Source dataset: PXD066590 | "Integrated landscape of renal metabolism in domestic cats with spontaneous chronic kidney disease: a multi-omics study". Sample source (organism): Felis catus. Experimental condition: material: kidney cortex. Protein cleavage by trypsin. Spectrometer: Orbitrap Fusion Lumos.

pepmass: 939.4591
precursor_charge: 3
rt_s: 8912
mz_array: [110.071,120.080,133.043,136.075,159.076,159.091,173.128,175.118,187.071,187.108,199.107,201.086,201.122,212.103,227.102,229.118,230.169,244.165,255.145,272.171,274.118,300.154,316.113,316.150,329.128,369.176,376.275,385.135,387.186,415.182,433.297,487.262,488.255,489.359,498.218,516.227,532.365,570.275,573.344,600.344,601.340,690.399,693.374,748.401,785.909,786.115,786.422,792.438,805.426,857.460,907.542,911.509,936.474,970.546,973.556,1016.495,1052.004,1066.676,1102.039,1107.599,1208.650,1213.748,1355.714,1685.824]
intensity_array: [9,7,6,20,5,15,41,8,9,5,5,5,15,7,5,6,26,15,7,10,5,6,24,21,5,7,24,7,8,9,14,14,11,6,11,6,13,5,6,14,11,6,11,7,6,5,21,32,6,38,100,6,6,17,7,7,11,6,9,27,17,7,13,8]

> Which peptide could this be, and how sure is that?
SIDAEVVAC[Carbamidomethyl]SVDSQFTHLAWINTPR, confident

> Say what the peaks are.
110.07 imm. H; 120.08 imm. F; 133.04 imm. C(cam); 159.08 int(DA-CO); 159.09 imm. W; 173.13 a2+; 175.12 y1+; 187.07 int(DA); 187.11 int(SV); 199.11 int(TP); 201.09 int(AE); 201.12 b2+; 229.12 int(ID); 255.15 y2-NH3+; 272.17 y2+; 300.15 int(IDA); 316.11 int(DAE); 316.15 b3+; 369.18 b4-H2O+; 387.19 b4+; 415.18 int(DAEV); 487.26 y4+; 498.22 b5-H2O+; 516.23 b5+; 600.34 y5+; 785.91 y13++; 786.42 y6+; 857.46 y7+; 936.47 y16++; 970.55 y8+; 1016.50 y17++; 1052.00 y18++; 1107.60 y9+; 1208.65 y10+; 1355.71 y11+; 1685.82 y14+

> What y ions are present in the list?
y1, y2, y4, y5, y6, y7, y8, y9, y10, y11, y13, y14, y16, y17 and y18.

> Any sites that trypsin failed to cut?
It has none.

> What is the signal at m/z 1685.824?
Identity of m/z 1685.824: y14+ - the last 14 residues (DSQFTHLAWINTPR), charge 1+.

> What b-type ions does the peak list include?
b2, b3, b4 and b5.